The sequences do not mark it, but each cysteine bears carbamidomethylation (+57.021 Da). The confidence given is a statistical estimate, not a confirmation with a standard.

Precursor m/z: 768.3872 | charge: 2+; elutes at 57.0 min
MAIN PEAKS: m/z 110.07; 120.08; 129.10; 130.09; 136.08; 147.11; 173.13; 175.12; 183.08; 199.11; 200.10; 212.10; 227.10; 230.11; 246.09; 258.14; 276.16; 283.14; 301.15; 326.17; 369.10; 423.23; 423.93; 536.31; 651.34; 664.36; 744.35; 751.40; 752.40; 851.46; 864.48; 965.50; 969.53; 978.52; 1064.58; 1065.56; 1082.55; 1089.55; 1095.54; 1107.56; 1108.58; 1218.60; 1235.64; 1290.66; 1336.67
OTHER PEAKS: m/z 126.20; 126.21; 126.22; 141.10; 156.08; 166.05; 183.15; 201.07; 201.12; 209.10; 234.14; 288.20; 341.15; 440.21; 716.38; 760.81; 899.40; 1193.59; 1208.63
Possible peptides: {"AQTQENLSQLFEK": "99%"}
Mods: none
Formula: C66H106N18O24
Monoisotopic mass: 1534.7627 Da
Mass error: -1.9 ppm
Intensity explained: 55%
Observed mass: 1534.760 Da
Stretches of unproven order: A1-Q2
Fragment ions: Imm-F at 120.08, y1-H2O at 129.10, y1-NH3 at 130.09, y1 at 147.11, internal-LS-CO at 173.13, b2-NH3 at 183.08, b2 at 200.10, internal-LS at 201.12, internal-QT-H2O at 212.10, internal-QT at 230.11, y2-H2O at 258.14, y2 at 276.16, b3-H2O at 283.14, b3 at 301.15, y3 at 423.23, y4 at 536.31, y5 at 664.36, y6 at 751.40, y7 at 864.48, y8 at 978.52, y9-H2O at 1089.55, b10-H2O at 1095.54, y9 at 1107.56, y10-NH3 at 1218.60, y10 at 1235.64, y11 at 1336.67
Probable second peptide in the scan: MNPEVNVTAYELR (2+, m/z 768.38): y1 at 175.12, b2 at 246.09, y2 at 288.20, y6 at 752.40, y7 at 851.46, y8 at 965.50, y9 at 1064.58

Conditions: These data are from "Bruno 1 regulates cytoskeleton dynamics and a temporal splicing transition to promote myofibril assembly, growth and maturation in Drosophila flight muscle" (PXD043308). This one is from Drosophila melanogaster. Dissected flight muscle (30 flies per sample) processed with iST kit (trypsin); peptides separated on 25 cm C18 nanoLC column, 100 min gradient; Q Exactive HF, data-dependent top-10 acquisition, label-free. Experimental condition: material: flight muscle. Digestion protease: trypsin. Setup: Q Exactive HF, HCD.